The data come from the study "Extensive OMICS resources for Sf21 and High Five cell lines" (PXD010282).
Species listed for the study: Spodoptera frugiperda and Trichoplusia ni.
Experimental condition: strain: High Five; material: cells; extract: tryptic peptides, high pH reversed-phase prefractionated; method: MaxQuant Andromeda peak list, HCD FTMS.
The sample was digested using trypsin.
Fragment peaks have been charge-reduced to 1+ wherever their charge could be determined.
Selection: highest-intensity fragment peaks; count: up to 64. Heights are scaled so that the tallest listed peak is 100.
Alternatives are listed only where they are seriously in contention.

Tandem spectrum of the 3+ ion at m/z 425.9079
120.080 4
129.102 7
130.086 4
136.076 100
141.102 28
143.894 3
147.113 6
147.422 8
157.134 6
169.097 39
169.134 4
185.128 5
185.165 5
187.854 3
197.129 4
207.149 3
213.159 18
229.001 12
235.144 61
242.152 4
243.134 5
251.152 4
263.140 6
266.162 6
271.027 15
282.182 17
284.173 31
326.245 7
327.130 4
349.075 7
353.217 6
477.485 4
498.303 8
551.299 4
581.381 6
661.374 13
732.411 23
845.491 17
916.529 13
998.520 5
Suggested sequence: YVPALAYTIHK, 99%
Mods: none
Molecular formula: C62H94N14O15
Monoisotopic mass: 1274.7023 Da
Precursor mass error: -0.3 ppm
Explained intensity: 78%
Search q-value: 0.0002
Measured neutral mass: 1274.702 Da
Fragment annotation:
imm(Y): 136.076
a2: 235.144
int PA: 169.097
y2: 284.173
int PA-CO: 141.102
y6: 732.411
y7: 845.491
int PAL: 282.182
y8: 916.529
y5: 661.374
y4: 498.303
y1-H2O: 129.102
y2-H2O: 266.162
int PALA: 353.217
b2: 263.140
y1: 147.113
int AL-CO: 157.134
int AL: 185.128
int VP: 197.129
y1-NH3: 130.086
int VP-CO: 169.134
int IH: 251.152